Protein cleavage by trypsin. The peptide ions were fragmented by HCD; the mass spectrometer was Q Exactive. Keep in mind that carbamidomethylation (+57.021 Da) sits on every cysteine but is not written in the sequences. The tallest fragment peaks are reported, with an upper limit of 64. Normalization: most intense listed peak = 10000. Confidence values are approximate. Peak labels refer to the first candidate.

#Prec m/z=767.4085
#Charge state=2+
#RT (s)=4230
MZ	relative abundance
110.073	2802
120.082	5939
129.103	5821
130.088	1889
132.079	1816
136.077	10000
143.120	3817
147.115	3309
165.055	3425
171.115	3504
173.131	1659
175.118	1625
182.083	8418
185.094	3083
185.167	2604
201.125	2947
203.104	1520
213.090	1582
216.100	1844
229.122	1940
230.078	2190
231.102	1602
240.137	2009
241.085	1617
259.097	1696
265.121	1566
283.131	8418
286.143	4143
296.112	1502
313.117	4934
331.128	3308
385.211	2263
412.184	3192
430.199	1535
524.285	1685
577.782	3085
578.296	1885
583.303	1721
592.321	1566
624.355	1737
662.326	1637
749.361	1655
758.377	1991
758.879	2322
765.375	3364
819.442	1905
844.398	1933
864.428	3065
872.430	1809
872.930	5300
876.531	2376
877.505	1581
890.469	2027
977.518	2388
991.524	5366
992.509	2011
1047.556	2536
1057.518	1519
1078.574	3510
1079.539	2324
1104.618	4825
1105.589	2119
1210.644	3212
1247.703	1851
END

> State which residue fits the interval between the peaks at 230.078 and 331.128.
The peaks are 101.050 apart, matching threonine (T) with residue mass 101.048.

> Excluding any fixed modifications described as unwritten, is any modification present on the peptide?
Nope.

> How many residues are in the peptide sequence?
The peptide is 14 residues long.

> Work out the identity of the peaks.
129.10 y1-H2O, 130.09 y1-NH3, 147.12 y1, 230.08 b2, 313.12 b3-H2O, 331.13 b3, 412.18 b4-H2O, 430.20 b4, 758.88 precursor-NH3(2+), 819.44 y7, 890.47 y8, 991.52 y9, 1104.62 y10

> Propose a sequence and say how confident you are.
1. DNTVITAVNNMTLK, probability 0.99

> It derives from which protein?
PH-interacting protein (PHIP, Q8WWQ0), residues 436 to 449.

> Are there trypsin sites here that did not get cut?
Zero.

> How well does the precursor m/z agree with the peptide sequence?
A theoretical m/z of 767.4007 puts the error at +10.2 ppm.